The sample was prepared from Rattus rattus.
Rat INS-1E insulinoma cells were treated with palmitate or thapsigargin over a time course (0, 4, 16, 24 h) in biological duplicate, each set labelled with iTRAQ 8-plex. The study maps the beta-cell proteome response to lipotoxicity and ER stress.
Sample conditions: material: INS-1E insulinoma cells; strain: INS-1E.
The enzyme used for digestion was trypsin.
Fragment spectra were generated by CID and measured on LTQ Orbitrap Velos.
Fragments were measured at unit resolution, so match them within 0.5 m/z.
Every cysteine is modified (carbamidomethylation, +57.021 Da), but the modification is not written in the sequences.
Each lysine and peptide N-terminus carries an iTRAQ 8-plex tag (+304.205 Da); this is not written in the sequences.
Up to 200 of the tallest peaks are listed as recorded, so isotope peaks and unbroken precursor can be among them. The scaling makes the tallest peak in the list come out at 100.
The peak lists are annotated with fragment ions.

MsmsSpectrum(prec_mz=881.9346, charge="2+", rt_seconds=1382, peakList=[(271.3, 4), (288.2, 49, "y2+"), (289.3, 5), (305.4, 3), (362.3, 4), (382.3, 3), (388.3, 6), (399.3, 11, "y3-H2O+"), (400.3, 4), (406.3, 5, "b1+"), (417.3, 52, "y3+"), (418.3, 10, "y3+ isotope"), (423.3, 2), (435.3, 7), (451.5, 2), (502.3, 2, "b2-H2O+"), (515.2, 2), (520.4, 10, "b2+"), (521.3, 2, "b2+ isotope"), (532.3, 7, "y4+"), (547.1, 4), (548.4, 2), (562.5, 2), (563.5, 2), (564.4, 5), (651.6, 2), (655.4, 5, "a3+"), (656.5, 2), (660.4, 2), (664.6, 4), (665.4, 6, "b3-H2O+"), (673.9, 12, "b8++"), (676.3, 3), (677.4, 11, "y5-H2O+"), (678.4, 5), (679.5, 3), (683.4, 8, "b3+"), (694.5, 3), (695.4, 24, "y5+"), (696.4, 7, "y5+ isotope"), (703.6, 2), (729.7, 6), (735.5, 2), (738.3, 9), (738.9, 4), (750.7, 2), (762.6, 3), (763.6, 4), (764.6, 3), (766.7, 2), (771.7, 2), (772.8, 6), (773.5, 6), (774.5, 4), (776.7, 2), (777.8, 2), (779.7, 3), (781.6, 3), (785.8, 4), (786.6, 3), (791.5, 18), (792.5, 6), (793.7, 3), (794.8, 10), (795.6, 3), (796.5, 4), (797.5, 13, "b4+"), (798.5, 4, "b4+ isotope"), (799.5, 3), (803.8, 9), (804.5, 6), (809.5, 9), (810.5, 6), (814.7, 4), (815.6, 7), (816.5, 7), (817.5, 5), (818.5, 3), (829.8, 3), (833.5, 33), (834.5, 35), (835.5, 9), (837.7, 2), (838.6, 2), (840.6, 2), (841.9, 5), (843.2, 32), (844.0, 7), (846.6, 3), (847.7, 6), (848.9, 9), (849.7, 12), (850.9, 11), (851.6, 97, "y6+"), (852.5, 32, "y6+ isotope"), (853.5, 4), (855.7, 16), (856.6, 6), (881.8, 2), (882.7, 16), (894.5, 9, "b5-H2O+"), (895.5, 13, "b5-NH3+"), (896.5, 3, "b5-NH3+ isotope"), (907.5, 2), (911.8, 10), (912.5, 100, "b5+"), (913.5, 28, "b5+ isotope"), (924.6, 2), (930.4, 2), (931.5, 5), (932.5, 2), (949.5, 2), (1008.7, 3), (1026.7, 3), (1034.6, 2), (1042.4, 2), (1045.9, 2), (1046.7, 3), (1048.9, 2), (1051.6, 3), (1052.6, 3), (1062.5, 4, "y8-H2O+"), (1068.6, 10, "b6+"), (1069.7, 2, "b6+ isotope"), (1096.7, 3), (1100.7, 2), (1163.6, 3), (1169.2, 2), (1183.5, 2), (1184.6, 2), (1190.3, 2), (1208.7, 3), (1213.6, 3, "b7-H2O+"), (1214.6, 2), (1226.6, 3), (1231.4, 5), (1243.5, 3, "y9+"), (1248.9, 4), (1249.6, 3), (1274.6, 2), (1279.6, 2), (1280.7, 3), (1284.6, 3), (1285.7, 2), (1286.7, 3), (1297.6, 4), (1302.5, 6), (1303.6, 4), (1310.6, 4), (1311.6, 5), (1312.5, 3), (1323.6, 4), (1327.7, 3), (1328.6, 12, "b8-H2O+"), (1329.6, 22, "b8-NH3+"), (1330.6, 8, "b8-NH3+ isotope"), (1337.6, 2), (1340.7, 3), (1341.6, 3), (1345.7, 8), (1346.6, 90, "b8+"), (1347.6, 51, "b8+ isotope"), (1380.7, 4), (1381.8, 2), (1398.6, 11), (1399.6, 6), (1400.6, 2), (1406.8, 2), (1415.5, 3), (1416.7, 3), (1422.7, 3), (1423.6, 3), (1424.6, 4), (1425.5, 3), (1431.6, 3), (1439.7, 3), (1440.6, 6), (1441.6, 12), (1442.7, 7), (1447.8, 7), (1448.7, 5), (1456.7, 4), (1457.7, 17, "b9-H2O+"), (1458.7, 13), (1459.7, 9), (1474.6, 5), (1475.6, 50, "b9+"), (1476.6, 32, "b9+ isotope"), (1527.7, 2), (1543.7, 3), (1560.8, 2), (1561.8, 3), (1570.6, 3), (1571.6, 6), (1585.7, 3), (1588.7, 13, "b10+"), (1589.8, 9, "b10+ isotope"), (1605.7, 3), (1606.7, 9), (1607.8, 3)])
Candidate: TNYNDRYDEIR, firm
PTMs: only the fixed ones
Chemical formula: C68[13C]7H115N22[15N]O26
Calculated monoisotopic mass: 1761.8589 Da
Matched intensity: 52%
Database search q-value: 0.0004
Observed mass: 1761.855 Da
Residues the ladder does not order: none